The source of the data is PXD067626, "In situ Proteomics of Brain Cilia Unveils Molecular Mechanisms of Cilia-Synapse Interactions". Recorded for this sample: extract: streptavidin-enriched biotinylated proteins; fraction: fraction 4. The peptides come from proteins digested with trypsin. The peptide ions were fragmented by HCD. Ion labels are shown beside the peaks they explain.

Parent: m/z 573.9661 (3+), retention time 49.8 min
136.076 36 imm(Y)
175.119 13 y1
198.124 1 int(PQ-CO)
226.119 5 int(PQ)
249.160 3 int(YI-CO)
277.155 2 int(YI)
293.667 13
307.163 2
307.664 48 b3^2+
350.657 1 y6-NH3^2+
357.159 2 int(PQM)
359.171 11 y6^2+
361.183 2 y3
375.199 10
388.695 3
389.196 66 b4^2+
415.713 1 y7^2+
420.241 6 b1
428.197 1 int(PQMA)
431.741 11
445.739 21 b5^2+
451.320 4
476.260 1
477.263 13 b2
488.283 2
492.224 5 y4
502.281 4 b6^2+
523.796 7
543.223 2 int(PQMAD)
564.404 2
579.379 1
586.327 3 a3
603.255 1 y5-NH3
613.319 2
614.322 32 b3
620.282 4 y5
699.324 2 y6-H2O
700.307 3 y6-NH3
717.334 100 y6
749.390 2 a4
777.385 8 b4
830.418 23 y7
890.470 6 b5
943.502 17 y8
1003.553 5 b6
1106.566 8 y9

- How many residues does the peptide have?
  It has 12 residues.

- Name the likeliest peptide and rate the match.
  [+304.2071]-N[+0.9840]GHYIIPQMADR, 99%

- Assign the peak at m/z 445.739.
  The ion at m/z 445.739 is b5^2+, corresponding to the first 5 residues (NGHYI), charge 2+.